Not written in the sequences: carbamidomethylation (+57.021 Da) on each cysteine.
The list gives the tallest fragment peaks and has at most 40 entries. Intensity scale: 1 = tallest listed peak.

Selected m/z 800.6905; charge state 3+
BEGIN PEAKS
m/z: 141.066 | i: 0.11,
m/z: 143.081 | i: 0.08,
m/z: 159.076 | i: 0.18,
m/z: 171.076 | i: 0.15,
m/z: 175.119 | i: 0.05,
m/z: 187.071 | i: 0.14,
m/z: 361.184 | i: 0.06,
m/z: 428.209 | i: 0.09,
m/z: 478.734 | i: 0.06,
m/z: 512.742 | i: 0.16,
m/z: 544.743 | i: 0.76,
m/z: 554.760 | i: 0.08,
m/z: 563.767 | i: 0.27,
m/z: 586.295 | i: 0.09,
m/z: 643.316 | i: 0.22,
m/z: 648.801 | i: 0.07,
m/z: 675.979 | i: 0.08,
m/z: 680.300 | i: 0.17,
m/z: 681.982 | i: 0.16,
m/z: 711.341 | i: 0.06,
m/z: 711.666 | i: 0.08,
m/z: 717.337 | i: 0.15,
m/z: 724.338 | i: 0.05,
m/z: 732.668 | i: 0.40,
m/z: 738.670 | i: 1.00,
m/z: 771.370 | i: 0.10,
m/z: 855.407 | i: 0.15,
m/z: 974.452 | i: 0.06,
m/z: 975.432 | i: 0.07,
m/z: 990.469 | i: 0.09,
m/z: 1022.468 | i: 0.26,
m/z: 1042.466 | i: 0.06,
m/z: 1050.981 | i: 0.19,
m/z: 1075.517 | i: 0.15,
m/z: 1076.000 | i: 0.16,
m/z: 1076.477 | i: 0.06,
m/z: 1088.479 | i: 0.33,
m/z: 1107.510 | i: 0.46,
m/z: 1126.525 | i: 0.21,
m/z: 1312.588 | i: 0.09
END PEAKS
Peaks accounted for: 175.119: y_1+ +R, 361.184: y_3+ +GE, 586.295: y_5+ +PQ, 643.316: y_6+ +G, 771.370: y_7+ +Q, 975.432: y_9+ +GM[Oxidation], 1088.479: y_10+ +P[Oxidation], 544.743: y_10++, 680.300: y_13++ +P[Oxidation]GT, 1022.468: y_20++, 1050.981: y_21++ +G, 1107.510: y_22++ +P[Oxidation], 738.670: y_22+++, 187.071: b_2+ +GE, 724.338: b_8+, 1312.588: b_14+, 512.742: y_10-CH4SO++, 990.469: y_20-CH4SO++, 1042.466: y_21-NH3++, 159.076: a_2+, 143.081: int P[Oxidation]G-CO, 171.076: int P[Oxidation]G
ID: GEP[Oxidation]GPGGRP[Oxidation]GFP[Oxidation]GTP[Oxidation]GM[Oxidation]QGPQGER
Estimated probability: 70%
Alternative assignments: none of these, probability 30%
Measured neutral mass: 2399.050 Da

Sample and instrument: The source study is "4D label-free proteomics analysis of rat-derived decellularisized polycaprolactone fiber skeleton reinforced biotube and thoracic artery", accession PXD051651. The sample under study is from Rattus norvegicus. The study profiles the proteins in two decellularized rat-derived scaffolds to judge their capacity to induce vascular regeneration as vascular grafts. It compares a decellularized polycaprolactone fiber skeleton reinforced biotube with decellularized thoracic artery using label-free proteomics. Sample details: material: decellularized polycaprolactone fiber reinforced biotube. Digestion enzyme: trypsin. The instrument in this experiment was Orbitrap Fusion; ions were fragmented by HCD.